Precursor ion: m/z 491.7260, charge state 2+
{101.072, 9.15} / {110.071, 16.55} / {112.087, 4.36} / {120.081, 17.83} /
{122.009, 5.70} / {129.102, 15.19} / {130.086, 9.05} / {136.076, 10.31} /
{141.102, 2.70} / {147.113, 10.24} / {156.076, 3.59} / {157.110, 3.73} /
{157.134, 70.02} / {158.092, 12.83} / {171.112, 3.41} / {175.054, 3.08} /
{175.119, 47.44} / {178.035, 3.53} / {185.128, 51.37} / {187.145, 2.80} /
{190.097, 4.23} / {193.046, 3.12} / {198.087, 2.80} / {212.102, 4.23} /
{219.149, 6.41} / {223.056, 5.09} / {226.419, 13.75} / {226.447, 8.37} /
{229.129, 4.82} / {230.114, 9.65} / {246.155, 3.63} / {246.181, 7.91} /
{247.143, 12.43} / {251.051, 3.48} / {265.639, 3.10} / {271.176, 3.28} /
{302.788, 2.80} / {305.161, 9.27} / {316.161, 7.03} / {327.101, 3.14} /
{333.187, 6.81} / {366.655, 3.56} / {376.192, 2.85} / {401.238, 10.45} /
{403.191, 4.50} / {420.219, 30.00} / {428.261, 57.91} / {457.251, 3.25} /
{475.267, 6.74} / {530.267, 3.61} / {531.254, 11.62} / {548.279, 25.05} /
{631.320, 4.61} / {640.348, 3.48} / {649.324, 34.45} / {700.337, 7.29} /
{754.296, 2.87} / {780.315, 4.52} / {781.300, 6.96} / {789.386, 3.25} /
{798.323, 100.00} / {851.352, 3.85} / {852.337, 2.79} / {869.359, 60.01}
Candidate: IAC(+45.99)TQSSAR (99%)
Calculated mass: 981.4372 Da
Precursor error: +0.3 ppm
Cleavages seen: 8 of 8
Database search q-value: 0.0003
Protein: Inhibitor of nuclear factor kappa-B kinase subunit alpha (CHUK, O15111)
Location: 656-664
Species: Homo sapiens
Labelled peaks: immonium Q 101.072; immonium R-NH3 112.087; a_2 157.134; y_1-NH3 158.092; y_1 175.119; b_2 185.128; internal-TQ-H2O 212.102; internal-C(+45.99)T-CO 223.056; y_2-NH3 229.129; internal-TQ 230.114; y_2 246.155; internal-C(+45.99)T 251.051; y_5-H2O²⁺ 265.639; y_3-NH3 316.161; y_3 333.187; y_4-NH3 403.191; y_4 420.219; y_5-H2O 530.267; y_5-NH3 531.254; y_5 548.279; y_6-H2O 631.320; y_6 649.324; y_7-H2O 780.315; y_7-NH3 781.300; y_7 798.323; y_8-H2O 851.352; y_8-NH3 852.337; y_8 869.359

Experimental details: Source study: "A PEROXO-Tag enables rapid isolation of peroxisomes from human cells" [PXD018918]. The sample derives from Homo sapiens. Sample conditions: strain: HEK293T; material: whole-cell lysate; extract: none (whole-cell digest); pool: Control-PEROXO and HA-PEROXO cells combined, high pH fractionated. Enzyme used for proteolysis: trypsin. Which instrument? Q Exactive HF-X.